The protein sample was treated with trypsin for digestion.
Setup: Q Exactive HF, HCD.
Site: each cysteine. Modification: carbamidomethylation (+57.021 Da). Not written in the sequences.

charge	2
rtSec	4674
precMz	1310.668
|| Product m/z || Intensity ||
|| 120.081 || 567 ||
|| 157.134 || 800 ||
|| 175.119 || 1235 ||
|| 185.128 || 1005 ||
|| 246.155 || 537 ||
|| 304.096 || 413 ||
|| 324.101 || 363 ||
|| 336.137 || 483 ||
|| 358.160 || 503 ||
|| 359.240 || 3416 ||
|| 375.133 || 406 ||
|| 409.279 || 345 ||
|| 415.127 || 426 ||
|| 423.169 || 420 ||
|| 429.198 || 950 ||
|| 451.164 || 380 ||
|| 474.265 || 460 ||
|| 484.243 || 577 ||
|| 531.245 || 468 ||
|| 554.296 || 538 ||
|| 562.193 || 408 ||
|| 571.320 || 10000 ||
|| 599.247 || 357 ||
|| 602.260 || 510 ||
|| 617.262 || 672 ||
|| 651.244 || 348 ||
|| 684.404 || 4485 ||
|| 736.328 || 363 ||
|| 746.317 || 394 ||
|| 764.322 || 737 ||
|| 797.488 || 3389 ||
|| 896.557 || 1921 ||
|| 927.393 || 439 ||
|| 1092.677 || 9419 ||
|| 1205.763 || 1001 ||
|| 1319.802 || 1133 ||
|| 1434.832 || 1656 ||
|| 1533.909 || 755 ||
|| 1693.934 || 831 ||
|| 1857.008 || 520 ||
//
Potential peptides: {"ALEDMGFYCVDNLPVVLLPDLAR": "99%"}
PTMs: only the fixed ones | Elemental formula: C118H186N28O35S2 | Calculated monoisotopic mass: 2619.3077 Da | Matched intensity: 94% | Bond coverage: 18 of 22 | Neutral mass: 2619.321 Da | Order taken from the database: A1-L2, E3-D4, M5-G6, P14-V15
Identified fragments:
immonium F 120.081
a2+ 157.134
y1+ 175.119
b2+ 185.128
y2+ 246.155
internal-DMG 304.096
internal-YC 324.101
internal-MGF 336.137
internal-LED 358.160
y3+ 359.240
internal-CVD 375.133
internal-LPVV 409.279
internal-YCV 423.169
b4+ 429.198
internal-DMGF 451.164
y4+ 474.265
y5-NH3+ 554.296
y5+ 571.320
b6-H2O+ 599.247
b6+ 617.262
y6+ 684.404
b7-H2O+ 746.317
b7+ 764.322
y7+ 797.488
y8+ 896.557
b8+ 927.393
y10+ 1092.677
y11+ 1205.763
y12+ 1319.802
y13+ 1434.832
y14+ 1533.909
y15+ 1693.934
y16+ 1857.008